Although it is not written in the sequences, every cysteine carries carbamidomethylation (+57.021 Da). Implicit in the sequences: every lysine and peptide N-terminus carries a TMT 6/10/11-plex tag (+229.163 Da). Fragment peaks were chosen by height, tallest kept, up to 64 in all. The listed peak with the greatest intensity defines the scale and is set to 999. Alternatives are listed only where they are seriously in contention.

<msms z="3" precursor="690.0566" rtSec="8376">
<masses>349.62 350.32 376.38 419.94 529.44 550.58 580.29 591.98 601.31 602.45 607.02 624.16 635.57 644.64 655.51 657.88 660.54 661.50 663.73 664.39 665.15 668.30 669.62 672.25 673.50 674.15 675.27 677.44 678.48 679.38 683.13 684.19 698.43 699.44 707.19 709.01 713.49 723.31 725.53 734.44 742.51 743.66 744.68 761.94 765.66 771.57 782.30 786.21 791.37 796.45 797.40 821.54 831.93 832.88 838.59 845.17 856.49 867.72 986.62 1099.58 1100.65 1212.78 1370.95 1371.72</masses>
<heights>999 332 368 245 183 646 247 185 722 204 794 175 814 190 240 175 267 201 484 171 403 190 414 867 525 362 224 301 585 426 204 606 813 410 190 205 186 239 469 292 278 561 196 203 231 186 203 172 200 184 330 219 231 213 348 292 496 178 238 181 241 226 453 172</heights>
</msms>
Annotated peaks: y10++ at 672.25, b9++ at 635.57, y4 at 698.43, b8++ at 607.02, y3 at 601.31, b7++ at 550.58, prec-H2O+++ at 684.19, y6 at 856.49, b11-H2O++ at 725.53, y4 13C at 699.44, y1 at 376.38, b11++ at 734.44, b6 at 986.62, b8 at 1212.78, y3 13C at 602.45, b7 at 1099.58
Sequence: GYYLEMLIGTPPQK, very strong, 99%
Elemental formula: C91[13C]8H156N18[15N]2O25S
Error: -0.0 ppm
Share of listed intensity explained: 37%
Cleavages seen: 8 of 13
Source protein: Beta-secretase 2 (BACE2, Q9Y5Z0)
Protein's organism: Homo sapiens
Measured neutral mass: 2067.148 Da

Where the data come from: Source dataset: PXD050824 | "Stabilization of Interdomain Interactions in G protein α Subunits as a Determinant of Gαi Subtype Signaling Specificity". The sample analysed here came from Homo sapiens. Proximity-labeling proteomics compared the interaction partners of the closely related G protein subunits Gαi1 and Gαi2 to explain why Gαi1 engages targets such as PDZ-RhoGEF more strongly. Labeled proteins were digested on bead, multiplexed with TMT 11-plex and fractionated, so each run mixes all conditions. Protease for the digest: trypsin. Precursors were fragmented using CID; instrument: Orbitrap Fusion. Expect fragment mass errors of up to 0.5 m/z.